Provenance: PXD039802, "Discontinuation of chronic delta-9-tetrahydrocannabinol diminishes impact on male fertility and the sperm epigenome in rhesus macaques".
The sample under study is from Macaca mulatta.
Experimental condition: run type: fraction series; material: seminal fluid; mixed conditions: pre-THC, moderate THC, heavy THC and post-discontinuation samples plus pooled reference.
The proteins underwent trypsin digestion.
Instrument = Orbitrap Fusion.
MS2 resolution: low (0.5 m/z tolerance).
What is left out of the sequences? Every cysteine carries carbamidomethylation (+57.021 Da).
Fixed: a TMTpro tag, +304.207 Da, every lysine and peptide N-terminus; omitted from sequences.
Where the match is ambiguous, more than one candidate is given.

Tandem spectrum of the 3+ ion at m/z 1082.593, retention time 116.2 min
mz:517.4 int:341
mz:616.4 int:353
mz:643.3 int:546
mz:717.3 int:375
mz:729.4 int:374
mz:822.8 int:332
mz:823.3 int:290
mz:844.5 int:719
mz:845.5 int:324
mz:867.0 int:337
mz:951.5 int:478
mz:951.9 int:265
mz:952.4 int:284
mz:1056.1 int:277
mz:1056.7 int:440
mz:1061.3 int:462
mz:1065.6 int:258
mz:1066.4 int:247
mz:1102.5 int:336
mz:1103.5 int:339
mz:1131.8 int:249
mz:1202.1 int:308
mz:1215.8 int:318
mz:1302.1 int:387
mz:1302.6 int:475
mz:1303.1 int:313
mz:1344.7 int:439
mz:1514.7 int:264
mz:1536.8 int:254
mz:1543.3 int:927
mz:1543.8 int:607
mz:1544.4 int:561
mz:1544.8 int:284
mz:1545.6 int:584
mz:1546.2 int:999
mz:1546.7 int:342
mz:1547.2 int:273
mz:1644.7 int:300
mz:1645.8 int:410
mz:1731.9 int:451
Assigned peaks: y5 = 643.3; y11 = 1644.7; y11²⁺ = 822.8; y12 = 1731.9; y14²⁺ = 951.5; y18²⁺ = 1202.1; b2 = 517.4; b3 = 616.4; b4 = 729.4; b5 = 844.5; b7 = 1102.5; b8 = 1215.8; b9 = 1344.7; b11 = 1514.7; b18²⁺ = 1302.6; b22²⁺ = 1536.8; b5+i = 845.5
Potential peptides:
* LVVLDEELEGISPDELKDELPER, almost certain
PTMs: only the fixed ones | Formula: C131[13C]14H239N29[15N]4O49 | Monoisotopic mass: 3244.7575 Da | Intensity explained: 41% | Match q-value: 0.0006 | Precursor neutral mass: 3244.757 Da